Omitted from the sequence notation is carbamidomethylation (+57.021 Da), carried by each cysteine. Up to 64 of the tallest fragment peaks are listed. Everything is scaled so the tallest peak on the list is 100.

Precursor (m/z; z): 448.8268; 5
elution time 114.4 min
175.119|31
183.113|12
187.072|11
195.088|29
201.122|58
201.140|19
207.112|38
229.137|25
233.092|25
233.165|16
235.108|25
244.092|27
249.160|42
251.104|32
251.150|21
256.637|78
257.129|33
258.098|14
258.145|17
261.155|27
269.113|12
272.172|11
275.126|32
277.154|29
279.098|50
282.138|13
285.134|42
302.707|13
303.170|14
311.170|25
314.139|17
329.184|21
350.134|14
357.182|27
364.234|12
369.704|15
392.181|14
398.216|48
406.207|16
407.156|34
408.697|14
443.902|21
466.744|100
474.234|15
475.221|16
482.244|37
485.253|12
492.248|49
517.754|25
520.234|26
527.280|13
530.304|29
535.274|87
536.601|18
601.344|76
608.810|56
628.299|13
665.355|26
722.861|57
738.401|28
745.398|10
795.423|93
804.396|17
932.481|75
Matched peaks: y1 +R (175.119) | y4 +NQL (530.304) | y5 +A (601.344) | y6 +H (738.401) | y6++ (369.704) | y7 +G (795.423) | y7++ (398.216) | y8 +H (932.481) | y8++ (466.744) | y9++ +H (535.274) | y9+++ (357.182) | y10++ +F (608.810) | y10+++ (406.207) | y11++ +L (665.355) | y11+++ (443.902) | y12++ +D (722.861) | y12+++ (482.244) | y13++ +Y (804.396) | y13+++ (536.601) | b2 +IY (277.154) | a2 (249.160) | internal AD (187.072) | internal HG (195.088) | internal YA-CO (207.112) | internal YA (235.108) | internal ADG (244.092) | internal YD-CO (251.104) | internal HH (275.126) | internal YD (279.098) | internal FH (285.134) | internal YAD (350.134) | internal IYD (392.181) | internal YADG (407.156)
Leading candidate: IYADGIYDLFHHGHANQLR
Assignment confidence: confident
Other candidates: none in contention
Modified residues: none; Precursor mass error: +2.4 ppm; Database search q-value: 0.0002; Residues the ladder does not order: I1-Y2, A3-I6, N16-L18

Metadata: Species listed for the study: Caenorhabditis elegans and Homo sapiens. The proteins were cleaved with trypsin. Fragmentation by HCD; spectra measured on Q Exactive HF.